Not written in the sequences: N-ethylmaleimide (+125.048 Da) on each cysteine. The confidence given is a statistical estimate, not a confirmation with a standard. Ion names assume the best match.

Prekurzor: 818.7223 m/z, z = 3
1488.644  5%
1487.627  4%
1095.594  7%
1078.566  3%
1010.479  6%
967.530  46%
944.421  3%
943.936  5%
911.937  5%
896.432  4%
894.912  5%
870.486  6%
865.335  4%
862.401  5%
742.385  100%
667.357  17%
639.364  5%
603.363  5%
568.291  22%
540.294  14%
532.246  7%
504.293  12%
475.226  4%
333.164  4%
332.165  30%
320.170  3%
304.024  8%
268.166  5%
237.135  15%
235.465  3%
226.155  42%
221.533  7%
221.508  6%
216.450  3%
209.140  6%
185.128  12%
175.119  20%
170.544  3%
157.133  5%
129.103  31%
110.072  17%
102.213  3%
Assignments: 175.119 y1 +R, 475.226 y5, 532.246 y6 +G, 742.385 y8 +PL, 870.486 y9 +K, 967.530 y10 +P, 1095.594 y11 +Q, 943.936 y19^2+, 185.128 b2 +AL, 332.165 b3 +M[+15.9949], 568.291 b5 +VH, 667.357 b6 +V, 896.432 b9 +GGD, 1010.479 b10 +N, 1487.627 b14, 1078.566 y11-NH3, 911.937 y19-CH4SO^2+, 268.166 b3-CH4SO, 504.293 b5-CH4SO, 603.363 b6-CH4SO, 157.133 a2, 540.294 a5, 639.364 a6, 209.140 int(VH-CO), 226.155 int(PK), 237.135 int(VH), 110.072 immonium H
First choice: ALM[+15.9949]VHVGGDNM[+15.9949]SDQPKPLGGGGER
Confidence in the match: 99%
Competing matches: none in contention
Mods: oxidation on M3 and oxidation on M11 | Chemical formula: C100H164N32O36S2 | Calculated mass: 2453.1427 Da | Mass error: +0.9 ppm | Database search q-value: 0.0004 | Protein: Superoxide dismutase [Cu-Zn] (sodC, P0AGD2) | Position in protein: 143-166 | Protein's organism: Escherichia coli | Measured neutral mass: 2453.145 Da

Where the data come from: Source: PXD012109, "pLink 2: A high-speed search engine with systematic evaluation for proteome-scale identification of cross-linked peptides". Taxonomy: Escherichia coli. Experimental condition: material: periplasmic proteins; medium: M9 medium; mixed: unlabeled and 15N-labeled cells; fraction: 7. Digestion of the proteins employed trypsin. The mass spectrometer used was Q Exactive, with HCD as the fragmentation method.